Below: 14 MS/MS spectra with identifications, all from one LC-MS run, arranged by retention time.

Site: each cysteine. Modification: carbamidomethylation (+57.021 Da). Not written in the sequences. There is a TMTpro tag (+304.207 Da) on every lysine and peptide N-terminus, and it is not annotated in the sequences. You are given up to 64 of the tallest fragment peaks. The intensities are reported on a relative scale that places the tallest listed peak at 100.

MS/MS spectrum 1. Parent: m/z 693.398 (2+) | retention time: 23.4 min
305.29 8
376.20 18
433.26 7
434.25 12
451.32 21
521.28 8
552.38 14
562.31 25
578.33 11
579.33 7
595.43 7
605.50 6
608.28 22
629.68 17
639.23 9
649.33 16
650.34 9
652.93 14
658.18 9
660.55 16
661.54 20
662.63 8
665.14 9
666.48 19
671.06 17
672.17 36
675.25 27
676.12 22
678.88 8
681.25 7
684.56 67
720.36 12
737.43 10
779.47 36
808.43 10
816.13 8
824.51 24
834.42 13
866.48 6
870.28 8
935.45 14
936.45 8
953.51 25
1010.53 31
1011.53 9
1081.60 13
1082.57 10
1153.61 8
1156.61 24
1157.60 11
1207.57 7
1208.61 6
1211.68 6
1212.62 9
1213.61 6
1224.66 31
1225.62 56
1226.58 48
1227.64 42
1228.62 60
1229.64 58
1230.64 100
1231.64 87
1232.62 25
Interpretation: AGESANTK [secure]
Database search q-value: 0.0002
Fragment assignments:
376.20  b1
434.25  y1-NH3
451.32  y1
552.38  y2
562.31  b3
649.33  b4
666.48  y3
684.56  parent-H2O++
720.36  b5
737.43  y4
824.51  y5
834.42  b6
935.45  b7
953.51  y6
1010.53  y7
1011.53  y7 M+1

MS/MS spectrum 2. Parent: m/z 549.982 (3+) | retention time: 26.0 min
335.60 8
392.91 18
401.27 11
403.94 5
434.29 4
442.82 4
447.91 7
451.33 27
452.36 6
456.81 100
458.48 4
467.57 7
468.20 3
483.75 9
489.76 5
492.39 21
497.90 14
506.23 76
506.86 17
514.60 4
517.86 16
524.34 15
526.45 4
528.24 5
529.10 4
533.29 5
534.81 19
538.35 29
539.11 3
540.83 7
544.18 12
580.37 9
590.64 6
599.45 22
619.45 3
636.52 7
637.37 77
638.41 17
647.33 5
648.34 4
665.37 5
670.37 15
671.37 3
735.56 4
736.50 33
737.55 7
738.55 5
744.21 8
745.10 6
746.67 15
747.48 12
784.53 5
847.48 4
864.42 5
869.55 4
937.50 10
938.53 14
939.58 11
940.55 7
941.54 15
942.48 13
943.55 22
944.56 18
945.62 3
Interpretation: VEHNQVGEK [secure]
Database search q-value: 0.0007
Fragment assignments:
392.91  b4++
434.29  y1-NH3
451.33  y1
452.36  y1 M+1
456.81  b5++
489.76  y6++
506.23  b6++
533.29  b2
534.81  b7++
544.18  parent-H2O+++
580.37  y2
599.45  b8++
619.45  y3-H2O
637.37  y3
638.41  y3 M+1
670.37  b3
671.37  b3 M+1
736.50  y4
737.55  y4 M+1
784.53  b4
864.42  y5

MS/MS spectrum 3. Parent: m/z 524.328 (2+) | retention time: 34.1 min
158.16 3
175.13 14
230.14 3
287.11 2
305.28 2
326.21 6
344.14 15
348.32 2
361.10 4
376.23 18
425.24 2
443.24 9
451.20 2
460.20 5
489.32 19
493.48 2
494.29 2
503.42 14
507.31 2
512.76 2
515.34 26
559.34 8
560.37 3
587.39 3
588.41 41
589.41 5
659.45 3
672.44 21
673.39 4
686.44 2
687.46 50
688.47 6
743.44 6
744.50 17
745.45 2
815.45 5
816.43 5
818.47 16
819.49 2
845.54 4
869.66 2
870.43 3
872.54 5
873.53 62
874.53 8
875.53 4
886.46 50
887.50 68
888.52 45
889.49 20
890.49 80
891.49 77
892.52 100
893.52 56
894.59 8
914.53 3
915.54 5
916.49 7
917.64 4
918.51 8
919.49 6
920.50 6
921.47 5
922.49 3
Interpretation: AIVVGER [secure]
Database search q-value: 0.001
Fragment assignments:
158.16  y1-NH3
175.13  y1
287.11  y2-NH3
344.14  y3-NH3
348.32  a1
361.10  y3
376.23  b1
443.24  y4-NH3
460.20  y4
489.32  b2
515.34  parent-H2O++
559.34  y5
588.41  b3
589.41  b3 M+1
659.45  a4
672.44  y6
673.39  y6 M+1
687.46  b4
688.47  b4 M+1
744.50  b5
745.45  b5 M+1
845.54  a6
873.53  b6
874.53  b6 M+1

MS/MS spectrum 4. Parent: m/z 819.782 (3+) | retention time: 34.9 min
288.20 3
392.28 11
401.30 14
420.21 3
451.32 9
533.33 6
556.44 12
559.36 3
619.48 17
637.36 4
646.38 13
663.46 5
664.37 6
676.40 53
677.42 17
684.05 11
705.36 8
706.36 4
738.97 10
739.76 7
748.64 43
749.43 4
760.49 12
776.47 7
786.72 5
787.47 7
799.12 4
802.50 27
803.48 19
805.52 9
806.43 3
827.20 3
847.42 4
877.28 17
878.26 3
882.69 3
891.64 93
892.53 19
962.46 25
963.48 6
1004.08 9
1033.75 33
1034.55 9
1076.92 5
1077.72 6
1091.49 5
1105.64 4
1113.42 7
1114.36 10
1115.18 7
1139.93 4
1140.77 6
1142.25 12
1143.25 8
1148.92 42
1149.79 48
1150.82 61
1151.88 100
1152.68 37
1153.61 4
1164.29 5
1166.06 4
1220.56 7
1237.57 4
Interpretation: SPSEAADEEKEPQK [secure]
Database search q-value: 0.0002
Fragment assignments:
392.28  b1
451.32  y1
619.48  y5++
676.40  y3
677.42  y3 M+1
684.05  y6++
705.36  b4
706.36  b4 M+1
748.64  y7++
776.47  b5
787.47  y4-H2O
805.52  y4
806.43  y4 M+1
827.20  b10++
847.42  b6
877.28  y10++
891.64  b11++
962.46  b7
963.48  b7 M+1
1004.08  b13++
1033.75  y13++
1091.49  b8
1220.56  b9
1237.57  y5

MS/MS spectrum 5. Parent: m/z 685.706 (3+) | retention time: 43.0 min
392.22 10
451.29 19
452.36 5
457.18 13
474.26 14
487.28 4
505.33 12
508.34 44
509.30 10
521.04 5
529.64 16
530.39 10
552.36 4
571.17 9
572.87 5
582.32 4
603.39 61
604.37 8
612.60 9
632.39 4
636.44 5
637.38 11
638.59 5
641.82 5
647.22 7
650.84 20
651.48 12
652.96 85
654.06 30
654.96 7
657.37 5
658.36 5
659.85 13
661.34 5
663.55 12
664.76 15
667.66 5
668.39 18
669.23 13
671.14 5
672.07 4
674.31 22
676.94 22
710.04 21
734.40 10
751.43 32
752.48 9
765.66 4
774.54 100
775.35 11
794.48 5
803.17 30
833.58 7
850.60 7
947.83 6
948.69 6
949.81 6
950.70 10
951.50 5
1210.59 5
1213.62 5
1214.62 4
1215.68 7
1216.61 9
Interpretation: HAVTDTEFVNEGK [secure]
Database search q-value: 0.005
Fragment assignments:
451.29  y1
452.36  y1 M+1
508.34  y2
509.30  y2 M+1
529.64  b7++
603.39  b8++
637.38  y3
652.96  b9++
710.04  b10++
734.40  y4-NH3
751.43  y4
752.48  y4 M+1
774.54  b11++
803.17  b12++
850.60  y5

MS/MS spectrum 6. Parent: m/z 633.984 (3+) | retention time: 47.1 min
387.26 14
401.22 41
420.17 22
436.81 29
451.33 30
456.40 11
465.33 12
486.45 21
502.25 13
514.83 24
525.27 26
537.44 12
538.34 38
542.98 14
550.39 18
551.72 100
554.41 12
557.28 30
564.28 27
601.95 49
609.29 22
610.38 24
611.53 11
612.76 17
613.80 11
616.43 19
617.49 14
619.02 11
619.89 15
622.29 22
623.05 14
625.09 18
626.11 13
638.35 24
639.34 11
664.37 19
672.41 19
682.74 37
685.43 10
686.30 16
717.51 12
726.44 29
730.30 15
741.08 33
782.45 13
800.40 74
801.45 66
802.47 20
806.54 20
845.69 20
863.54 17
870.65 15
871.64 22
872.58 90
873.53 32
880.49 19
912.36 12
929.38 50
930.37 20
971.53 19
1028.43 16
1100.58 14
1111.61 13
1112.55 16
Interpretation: YGIYAVENEHMNR [secure]
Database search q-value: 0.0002
Fragment assignments:
420.17  y3
465.33  y7++
486.45  b6++
514.83  y8++
525.27  b2
550.39  y9++
557.28  y4
610.38  a3
638.35  b3
639.34  b3 M+1
672.41  b9++
686.30  y5
741.08  b10++
800.40  y6
806.54  b11++
863.54  b12++
872.58  b5
873.53  b5 M+1
929.38  y7
930.37  y7 M+1
971.53  b6
1028.43  y8
1100.58  b7

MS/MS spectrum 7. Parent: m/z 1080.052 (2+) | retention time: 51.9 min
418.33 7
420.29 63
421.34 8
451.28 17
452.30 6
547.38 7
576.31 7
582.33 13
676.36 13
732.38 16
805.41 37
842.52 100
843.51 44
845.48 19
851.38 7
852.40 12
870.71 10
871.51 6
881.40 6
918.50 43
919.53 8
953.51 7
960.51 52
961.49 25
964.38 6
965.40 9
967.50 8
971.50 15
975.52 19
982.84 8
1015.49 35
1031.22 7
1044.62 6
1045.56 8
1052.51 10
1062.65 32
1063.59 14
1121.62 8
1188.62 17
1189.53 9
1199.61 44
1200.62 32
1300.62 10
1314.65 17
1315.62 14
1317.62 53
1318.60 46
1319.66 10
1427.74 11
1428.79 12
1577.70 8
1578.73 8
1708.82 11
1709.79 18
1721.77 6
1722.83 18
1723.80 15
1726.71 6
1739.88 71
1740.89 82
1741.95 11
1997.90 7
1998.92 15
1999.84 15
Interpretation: DPSQIDNNEPYMK [secure]
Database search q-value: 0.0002
Fragment assignments:
420.29  b1
421.34  b1 M+1
451.28  y1
452.30  y1 M+1
576.31  a3
582.33  y2
732.38  b4
842.52  y4
843.51  y4 M+1
845.48  b5
870.71  y12++
953.51  y5-H2O
960.51  b6
961.49  b6 M+1
971.50  y5
1188.62  b8
1189.53  b8 M+1
1199.61  y7
1200.62  y7 M+1
1300.62  b9-NH3
1314.65  y8
1315.62  y8 M+1
1317.62  b9
1318.60  b9 M+1
1427.74  y9
1428.79  y9 M+1
1577.70  b11
1578.73  b11 M+1
1708.82  b12
1721.77  y12-H2O
1722.83  y12-NH3
1723.80  y12-NH3 M+1
1739.88  y12
1740.89  y12 M+1

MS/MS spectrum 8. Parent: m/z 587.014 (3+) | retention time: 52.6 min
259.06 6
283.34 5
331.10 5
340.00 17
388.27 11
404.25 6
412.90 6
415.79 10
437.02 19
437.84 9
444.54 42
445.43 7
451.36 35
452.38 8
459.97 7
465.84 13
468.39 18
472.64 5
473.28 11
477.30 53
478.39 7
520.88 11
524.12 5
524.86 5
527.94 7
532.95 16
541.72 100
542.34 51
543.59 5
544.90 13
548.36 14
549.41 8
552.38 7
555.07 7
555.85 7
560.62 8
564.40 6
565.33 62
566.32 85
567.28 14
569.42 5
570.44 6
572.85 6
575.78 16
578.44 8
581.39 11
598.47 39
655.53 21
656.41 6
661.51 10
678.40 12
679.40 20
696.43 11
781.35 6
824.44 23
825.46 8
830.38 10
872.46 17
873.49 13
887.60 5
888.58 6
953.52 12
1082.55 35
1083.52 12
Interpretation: DQGPAVPEPLK [probable]
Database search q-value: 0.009
Fragment assignments:
437.02  b6++
444.54  y5++
451.36  y1
452.38  y1 M+1
548.36  b2
564.40  y2
581.39  parent-H2O+++
598.47  b9++
661.51  y3
872.46  b6
887.60  y5

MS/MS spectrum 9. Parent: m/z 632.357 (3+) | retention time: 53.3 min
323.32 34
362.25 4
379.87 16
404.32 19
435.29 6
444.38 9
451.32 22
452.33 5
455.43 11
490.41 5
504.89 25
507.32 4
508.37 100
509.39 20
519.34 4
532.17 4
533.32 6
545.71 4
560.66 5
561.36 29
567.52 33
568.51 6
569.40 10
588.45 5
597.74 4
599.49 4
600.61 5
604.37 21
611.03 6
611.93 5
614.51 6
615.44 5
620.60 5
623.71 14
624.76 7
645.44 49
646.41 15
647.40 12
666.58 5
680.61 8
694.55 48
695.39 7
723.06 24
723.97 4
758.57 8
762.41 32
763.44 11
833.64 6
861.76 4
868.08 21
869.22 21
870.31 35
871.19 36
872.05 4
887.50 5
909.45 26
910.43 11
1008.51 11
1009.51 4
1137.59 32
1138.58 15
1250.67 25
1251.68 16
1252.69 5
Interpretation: VQDDFVEIHGK [secure]
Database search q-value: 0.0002
Fragment assignments:
323.32  y3++
379.87  y4++
404.32  b1
435.29  y5-H2O++
444.38  y5++
451.32  y1
452.33  y1 M+1
455.43  b5++ or y9+++
490.41  y2-H2O
504.89  b6++
508.37  y2
509.39  y2 M+1
567.52  y7++
569.40  b7++
645.44  y3
646.41  y3 M+1
694.55  b9++
723.06  b10++
758.57  y4
762.41  b4
763.44  b4 M+1
887.50  y5
909.45  b5
910.43  b5 M+1
1008.51  b6
1009.51  b6 M+1
1137.59  b7
1138.58  b7 M+1
1250.67  b8
1251.68  b8 M+1

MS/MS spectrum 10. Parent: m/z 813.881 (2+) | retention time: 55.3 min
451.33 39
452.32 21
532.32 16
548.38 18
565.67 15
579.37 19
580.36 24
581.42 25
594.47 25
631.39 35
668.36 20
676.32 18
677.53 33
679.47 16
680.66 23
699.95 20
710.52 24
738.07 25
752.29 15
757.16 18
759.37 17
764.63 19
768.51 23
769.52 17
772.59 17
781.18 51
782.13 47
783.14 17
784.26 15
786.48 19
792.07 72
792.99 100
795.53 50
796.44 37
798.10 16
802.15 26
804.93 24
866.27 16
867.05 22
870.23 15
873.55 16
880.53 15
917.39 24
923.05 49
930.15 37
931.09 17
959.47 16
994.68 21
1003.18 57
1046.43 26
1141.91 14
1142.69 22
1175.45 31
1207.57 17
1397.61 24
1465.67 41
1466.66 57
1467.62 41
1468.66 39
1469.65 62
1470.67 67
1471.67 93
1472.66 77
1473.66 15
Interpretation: FEENTYCFGR [probable]
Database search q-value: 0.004
Fragment assignments:
581.42  b2
710.52  b3
804.93  parent-H2O++
917.39  y7
1046.43  y8
1175.45  y9

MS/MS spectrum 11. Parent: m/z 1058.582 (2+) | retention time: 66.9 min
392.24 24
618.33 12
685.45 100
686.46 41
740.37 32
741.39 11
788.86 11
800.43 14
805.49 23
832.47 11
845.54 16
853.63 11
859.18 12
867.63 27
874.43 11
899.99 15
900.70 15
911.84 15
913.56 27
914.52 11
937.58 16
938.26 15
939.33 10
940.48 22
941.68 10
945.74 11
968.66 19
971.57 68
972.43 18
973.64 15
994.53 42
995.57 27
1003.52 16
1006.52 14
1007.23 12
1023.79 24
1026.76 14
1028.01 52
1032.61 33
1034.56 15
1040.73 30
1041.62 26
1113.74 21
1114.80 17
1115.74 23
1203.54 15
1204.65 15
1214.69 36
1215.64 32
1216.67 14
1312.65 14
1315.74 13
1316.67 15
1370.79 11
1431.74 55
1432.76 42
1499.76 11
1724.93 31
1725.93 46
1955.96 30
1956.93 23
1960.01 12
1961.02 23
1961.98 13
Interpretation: SPEQQETVLDGNLIIR [secure]
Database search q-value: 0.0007
Fragment assignments:
392.24  b1
618.33  b3
685.45  y6
686.46  y6 M+1
800.43  y7
805.49  y14-H2O++
874.43  b5
913.56  y8
914.52  y8 M+1
1003.52  b6
1113.74  y10
1114.80  y10 M+1
1203.54  b8
1316.67  b9
1370.79  y12
1431.74  b10
1432.76  b10 M+1
1724.93  y15

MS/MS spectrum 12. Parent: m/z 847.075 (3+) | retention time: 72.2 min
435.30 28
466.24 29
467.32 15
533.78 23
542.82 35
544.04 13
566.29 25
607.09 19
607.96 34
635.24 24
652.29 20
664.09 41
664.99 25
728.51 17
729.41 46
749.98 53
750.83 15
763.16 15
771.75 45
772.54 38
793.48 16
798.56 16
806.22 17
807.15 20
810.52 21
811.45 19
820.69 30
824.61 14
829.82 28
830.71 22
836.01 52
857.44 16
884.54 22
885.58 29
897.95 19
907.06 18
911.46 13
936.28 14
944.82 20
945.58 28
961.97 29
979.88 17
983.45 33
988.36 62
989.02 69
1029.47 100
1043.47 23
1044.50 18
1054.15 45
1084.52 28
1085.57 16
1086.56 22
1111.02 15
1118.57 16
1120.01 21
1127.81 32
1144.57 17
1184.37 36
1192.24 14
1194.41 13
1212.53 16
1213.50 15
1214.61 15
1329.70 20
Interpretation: QM(+15.99)DEFIEIQSSTGTWYQR [secure]
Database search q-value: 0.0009
Fragment assignments:
466.24  y3
635.24  y4-NH3
652.29  y4
664.09  y11++
728.51  y12++
771.75  b10++
810.52  y6
911.46  y7
944.82  b14++
1054.15  y17++
1084.52  b6

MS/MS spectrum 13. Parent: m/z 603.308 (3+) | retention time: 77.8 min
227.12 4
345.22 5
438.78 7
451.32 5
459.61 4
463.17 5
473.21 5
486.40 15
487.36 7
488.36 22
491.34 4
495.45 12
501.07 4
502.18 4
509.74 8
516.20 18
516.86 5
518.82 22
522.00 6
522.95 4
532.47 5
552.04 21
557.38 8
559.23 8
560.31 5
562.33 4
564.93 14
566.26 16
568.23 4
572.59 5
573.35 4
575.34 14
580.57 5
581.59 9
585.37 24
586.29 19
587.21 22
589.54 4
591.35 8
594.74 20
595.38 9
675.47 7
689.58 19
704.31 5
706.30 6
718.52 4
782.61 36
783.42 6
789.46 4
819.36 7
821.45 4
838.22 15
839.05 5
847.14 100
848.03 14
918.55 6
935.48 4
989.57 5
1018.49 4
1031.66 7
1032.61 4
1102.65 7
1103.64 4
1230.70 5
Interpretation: DAAINSLLQM(+15.99)GEEP [probable]
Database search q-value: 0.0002
Fragment assignments:
227.12  y2-H2O
473.21  b2-H2O
486.40  b7-H2O++
491.34  b2
495.45  b7++
552.04  b8++
562.33  b3
675.47  b4
689.58  b10++
706.30  y6
782.61  b12++
789.46  b5
819.36  y7
838.22  b13-H2O++
847.14  b13++
989.57  b7
1102.65  b8
1103.64  b8 M+1
1230.70  b9

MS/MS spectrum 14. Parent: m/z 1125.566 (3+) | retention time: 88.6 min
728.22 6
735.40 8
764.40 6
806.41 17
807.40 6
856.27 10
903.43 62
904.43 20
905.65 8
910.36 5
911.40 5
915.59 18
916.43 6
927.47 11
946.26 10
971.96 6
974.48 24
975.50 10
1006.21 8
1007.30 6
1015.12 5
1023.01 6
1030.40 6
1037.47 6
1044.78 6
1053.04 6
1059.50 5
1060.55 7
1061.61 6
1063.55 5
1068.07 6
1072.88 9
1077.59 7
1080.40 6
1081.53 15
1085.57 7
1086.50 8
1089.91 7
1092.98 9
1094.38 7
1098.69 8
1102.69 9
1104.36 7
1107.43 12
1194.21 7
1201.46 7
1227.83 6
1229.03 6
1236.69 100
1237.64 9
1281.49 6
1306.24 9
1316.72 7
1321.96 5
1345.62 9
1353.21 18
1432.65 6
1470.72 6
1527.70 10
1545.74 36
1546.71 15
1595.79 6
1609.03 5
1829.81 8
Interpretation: AEVMAPDVEVSLPSVETDVQAPGSMLDGAR [probable]
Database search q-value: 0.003
Fragment assignments:
735.40  b4
806.41  y8 or b5
903.43  y9
904.43  y9 M+1
915.59  y18++
971.96  y19++
974.48  y10
975.50  y10 M+1
1085.57  y11-NH3
1102.69  y11
1236.69  y24++ or b21++
1316.72  y13
1345.62  b10
1432.65  b11
1527.70  b27-H2O++ or b12-H2O
1545.74  b12
1829.81  y18

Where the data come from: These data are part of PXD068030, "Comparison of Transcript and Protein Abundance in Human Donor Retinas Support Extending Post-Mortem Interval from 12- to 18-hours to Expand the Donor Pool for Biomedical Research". The biological source of the sample is Homo sapiens. Cleavage enzyme: trypsin. Acquired on Orbitrap Eclipse with CID. Fragment masses are of low resolution, good to about 0.5 m/z.